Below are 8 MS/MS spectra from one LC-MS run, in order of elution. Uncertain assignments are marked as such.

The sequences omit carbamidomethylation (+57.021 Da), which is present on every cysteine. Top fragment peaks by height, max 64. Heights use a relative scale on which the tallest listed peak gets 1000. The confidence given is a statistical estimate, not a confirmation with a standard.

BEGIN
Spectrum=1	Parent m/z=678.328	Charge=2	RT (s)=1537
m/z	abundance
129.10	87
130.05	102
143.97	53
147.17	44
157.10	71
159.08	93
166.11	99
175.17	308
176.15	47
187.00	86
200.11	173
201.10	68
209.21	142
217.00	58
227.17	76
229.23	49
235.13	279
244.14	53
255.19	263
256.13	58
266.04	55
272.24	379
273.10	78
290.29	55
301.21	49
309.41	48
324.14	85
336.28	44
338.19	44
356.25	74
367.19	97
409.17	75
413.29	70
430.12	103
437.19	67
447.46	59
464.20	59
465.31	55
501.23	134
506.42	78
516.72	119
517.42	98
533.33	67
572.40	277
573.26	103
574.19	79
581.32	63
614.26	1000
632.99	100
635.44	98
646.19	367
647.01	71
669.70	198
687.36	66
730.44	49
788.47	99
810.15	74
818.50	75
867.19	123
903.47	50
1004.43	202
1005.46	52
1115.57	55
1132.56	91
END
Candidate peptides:
#1 AHDLVNEMRDR [confident]
Intensity explained: 17% | Measured neutral mass: 1354.641 Da
Marked peaks: {"y2-H2O": 272.24, "y1": 175.17, "b2": 209.21, "y8(2+)": 516.72, "b3": 324.14, "a4": 409.17, "y1-H2O": 157.10, "b4": 437.19, "y2": 290.29}

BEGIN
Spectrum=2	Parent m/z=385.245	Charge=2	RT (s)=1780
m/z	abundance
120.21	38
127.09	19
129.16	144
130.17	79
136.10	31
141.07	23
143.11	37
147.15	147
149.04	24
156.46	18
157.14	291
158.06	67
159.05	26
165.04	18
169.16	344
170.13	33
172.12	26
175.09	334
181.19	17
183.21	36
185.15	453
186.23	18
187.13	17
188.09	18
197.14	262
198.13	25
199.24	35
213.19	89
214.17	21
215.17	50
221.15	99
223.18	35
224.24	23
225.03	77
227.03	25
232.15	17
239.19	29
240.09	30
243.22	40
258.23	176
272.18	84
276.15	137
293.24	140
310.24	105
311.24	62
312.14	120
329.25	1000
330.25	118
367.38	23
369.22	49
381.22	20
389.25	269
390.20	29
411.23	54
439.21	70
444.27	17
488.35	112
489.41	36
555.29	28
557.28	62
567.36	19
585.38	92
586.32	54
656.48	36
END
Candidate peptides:
#1 IAPVLEK [confident]
Intensity explained: 35% | Measured neutral mass: 768.475 Da
Marked peaks: {"b2": 185.15, "a2": 157.14, "y3": 389.25, "y2-H2O": 258.23, "y1": 147.15, "y1-H2O": 129.16, "y5(2+)": 293.24, "y2": 276.15, "y4": 488.35, "y5": 585.38, "y6": 656.48, "y4+i": 489.41, "y3+i": 390.20, "b4": 381.22}

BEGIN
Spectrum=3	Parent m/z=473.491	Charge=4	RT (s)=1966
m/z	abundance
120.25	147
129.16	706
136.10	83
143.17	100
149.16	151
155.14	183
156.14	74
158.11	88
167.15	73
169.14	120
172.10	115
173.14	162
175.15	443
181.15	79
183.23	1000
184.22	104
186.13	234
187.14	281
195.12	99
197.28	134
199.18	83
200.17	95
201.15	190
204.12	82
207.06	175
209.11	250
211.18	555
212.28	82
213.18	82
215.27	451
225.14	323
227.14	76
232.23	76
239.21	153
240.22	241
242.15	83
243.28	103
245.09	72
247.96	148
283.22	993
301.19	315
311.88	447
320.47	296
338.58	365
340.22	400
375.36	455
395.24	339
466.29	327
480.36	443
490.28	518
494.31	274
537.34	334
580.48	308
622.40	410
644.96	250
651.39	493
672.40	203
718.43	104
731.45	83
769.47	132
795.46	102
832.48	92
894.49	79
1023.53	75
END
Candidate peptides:
#1 AGHEVHRGDLTDLDSLR [confident]
Intensity explained: 25% | Measured neutral mass: 1889.935 Da
Marked peaks: {"b2": 129.16, "y4": 490.28, "y3": 375.36, "b9(2+)": 480.36, "y1": 175.15, "b4": 395.24, "b5": 494.31, "b12(2+)": 644.96, "b5(2+)": 247.96, "b7-H2O": 769.47, "y6": 718.43, "y1-NH3": 158.11}

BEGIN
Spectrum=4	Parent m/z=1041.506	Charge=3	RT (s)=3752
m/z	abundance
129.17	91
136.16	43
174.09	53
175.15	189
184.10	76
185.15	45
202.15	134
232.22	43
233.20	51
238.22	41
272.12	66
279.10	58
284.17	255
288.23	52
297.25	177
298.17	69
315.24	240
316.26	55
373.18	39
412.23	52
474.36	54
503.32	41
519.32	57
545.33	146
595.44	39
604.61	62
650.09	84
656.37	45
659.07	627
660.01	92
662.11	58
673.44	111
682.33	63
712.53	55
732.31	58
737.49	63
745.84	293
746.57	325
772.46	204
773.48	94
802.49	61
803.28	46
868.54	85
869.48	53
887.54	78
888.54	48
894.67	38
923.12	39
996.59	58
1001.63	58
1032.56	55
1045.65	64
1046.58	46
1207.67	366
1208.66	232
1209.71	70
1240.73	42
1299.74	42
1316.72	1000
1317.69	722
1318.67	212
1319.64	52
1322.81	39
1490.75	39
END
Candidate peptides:
#1 GPEGADPASVAFDAVDHGISAGADVVVVDTAGR [possible]
#2 ITDPNDYAGPGTGYTLSEQRRAEIDNIR [unlikely]
Measured neutral mass: 3121.496 Da
Marked peaks (first sequence): {"y14": 1316.72, "y14+i": 1317.69, "y14(2+)": 659.07, "b3": 284.17, "y1": 175.15, "y5": 519.32, "b5": 412.23, "y2": 232.22, "y14-NH3": 1299.74}

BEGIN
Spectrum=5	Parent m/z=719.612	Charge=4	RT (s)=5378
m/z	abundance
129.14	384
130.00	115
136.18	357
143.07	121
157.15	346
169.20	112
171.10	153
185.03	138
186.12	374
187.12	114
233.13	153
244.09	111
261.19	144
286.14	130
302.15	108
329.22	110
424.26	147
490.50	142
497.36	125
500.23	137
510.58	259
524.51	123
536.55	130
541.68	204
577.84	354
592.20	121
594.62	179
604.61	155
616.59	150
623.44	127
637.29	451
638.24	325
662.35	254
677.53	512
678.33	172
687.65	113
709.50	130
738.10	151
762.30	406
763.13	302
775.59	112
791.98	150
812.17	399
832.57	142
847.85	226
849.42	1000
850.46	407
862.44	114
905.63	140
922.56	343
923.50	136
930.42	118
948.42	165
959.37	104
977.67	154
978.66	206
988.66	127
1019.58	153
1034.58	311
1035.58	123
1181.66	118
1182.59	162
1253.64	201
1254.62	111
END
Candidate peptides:
#1 ALSDLHAVDPYAVGLGDFGKPDGYLER [probable]
Intensity explained: 45% | Measured neutral mass: 2874.419 Da
Marked peaks: {"y7": 849.42, "y5 or b6": 637.29, "y7+i": 850.46, "y14(2+) or b15(2+)": 762.30, "y15(2+)": 812.17, "immonium Y": 136.18, "a2 or y1-H2O": 157.15, "b9": 922.56, "y9": 1034.58, "b17(2+) or y16(2+)": 847.85, "y15(3+)": 541.68, "b12": 1253.64, "b11": 1182.59, "y18(2+)": 977.67, "b10": 1019.58, "b5": 500.23, "b9+i": 923.50, "y2-H2O": 286.14, "y9+i": 1035.58, "y10": 1181.66, "b12+i": 1254.62, "a3": 244.09}

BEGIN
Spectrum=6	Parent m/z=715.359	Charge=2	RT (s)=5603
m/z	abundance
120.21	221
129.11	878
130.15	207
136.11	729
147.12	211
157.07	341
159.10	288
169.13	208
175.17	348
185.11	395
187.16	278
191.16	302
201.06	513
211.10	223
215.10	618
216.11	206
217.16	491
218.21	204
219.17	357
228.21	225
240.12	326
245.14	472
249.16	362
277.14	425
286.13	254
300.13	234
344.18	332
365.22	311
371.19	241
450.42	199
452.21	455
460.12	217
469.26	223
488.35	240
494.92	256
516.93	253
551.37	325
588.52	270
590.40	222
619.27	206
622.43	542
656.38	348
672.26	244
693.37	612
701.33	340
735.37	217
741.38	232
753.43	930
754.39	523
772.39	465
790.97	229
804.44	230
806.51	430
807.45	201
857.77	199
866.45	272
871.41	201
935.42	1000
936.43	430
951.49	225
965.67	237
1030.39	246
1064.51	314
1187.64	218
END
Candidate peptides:
#1 AFFEELAAVGYGR [confident]
Intensity explained: 32% | Measured neutral mass: 1428.703 Da
Marked peaks: {"y9": 935.42, "immonium Y": 136.11, "y7": 693.37, "y6": 622.43, "b2-H2O": 201.06, "y4": 452.21, "y9+i": 936.43, "y8": 806.51, "b2": 219.17, "y1": 175.17, "y1-H2O": 157.07, "y5": 551.37, "y10": 1064.51, "a2": 191.16, "immonium F": 120.21, "y8+i": 807.45}

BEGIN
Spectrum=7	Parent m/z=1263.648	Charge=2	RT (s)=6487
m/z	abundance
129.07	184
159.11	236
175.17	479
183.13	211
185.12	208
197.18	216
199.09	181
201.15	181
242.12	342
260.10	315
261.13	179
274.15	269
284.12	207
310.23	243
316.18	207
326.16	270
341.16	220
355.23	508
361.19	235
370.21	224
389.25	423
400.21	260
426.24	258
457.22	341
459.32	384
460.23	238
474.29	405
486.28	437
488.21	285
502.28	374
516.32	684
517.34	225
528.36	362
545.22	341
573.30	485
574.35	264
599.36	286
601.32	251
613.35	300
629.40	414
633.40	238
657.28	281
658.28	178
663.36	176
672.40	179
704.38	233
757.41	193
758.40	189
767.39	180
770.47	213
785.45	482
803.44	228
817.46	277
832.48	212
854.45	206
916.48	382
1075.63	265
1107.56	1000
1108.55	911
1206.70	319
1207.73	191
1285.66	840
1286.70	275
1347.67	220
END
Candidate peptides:
#1 AGLFLAMQYPVEVPGVSMSNFLR [confident]
Intensity explained: 29% | Measured neutral mass: 2525.281 Da
Marked peaks: {"y10": 1107.56, "b6": 573.30, "y1": 175.17, "b4": 389.25, "a5": 474.29, "b5": 502.28, "b3": 242.12, "y11": 1206.70, "b10-NH3": 1075.63, "a4": 361.19, "b7": 704.38, "b8": 832.48, "y7": 854.45, "y14-H2O(2+)": 757.41, "y11+i": 1207.73, "b2": 129.07, "y6": 767.39}

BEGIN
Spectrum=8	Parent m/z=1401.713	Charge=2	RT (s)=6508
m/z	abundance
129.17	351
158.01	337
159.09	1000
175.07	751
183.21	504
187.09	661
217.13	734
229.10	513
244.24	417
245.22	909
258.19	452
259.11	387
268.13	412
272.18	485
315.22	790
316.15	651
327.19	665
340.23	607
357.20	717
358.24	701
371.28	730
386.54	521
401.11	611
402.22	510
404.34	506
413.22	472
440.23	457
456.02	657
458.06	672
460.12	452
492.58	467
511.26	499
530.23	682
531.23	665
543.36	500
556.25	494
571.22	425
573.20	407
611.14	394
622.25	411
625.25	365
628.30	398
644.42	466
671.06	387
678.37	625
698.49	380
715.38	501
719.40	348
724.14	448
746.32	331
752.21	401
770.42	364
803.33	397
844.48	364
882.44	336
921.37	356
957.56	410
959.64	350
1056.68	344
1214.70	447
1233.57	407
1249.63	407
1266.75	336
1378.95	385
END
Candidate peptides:
#1 IDQTLTQDATGTLVMQELEALQLDR [probable]
Intensity explained: 16% | Measured neutral mass: 2801.411 Da
Marked peaks: {"y1": 175.07, "b3": 357.20, "b4": 458.06, "b2": 229.10, "y6": 715.38, "y5": 644.42, "y10": 1214.70, "b5": 571.22, "y8": 957.56, "y7": 844.48}

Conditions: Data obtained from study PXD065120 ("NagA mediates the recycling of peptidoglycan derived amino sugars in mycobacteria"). Biological source: Mycolicibacterium smegmatis. The sample: material: whole cells; medium: Middlebrook 7H9; time: mid-exponential phase (OD600 0.8); genotype: wild type. Digestion was done with trypsin. The mass spectrometer used for acquisition was Orbitrap Fusion. MS2 resolution: low (0.5 m/z tolerance).